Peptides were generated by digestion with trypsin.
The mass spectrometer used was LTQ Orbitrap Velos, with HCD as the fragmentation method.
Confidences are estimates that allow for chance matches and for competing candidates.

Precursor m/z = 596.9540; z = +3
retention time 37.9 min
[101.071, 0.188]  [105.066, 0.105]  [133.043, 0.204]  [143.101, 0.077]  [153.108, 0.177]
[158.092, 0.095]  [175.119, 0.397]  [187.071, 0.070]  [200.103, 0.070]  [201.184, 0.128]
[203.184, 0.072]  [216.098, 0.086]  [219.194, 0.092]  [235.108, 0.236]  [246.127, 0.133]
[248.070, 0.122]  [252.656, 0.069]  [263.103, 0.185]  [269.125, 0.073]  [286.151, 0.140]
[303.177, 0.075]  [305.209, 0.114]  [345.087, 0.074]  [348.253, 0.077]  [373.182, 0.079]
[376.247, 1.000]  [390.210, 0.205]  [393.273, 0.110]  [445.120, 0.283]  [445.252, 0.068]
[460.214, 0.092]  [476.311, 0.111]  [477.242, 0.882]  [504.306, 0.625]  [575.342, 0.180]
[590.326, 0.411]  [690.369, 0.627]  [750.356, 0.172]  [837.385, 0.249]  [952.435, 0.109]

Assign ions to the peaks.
{"Q immonium": 101.07, "C(cam) immonium": 133.04, "y1-NH3": 158.09, "y1": 175.12, "internal-AD": 187.07, "internal-QA": 200.10, "internal-SQ": 216.10, "internal-DF-CO": 235.11, "internal-SC(cam)": 248.07, "internal-DF": 263.10, "y2-NH3": 286.15, "y2": 303.18, "intact tag": 305.21, "a1": 348.25, "y3-NH3": 373.18, "b1": 376.25, "y3": 390.21, "y4-NH3": 460.21, "a2": 476.31, "y4": 477.24, "b2": 504.31, "b3": 575.34, "y5": 590.33, "b4": 690.37, "y6": 750.36, "y7": 837.39}

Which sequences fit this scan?
(itraq8)-AQADFDSC(cam)ISSQR
ID confidence: confident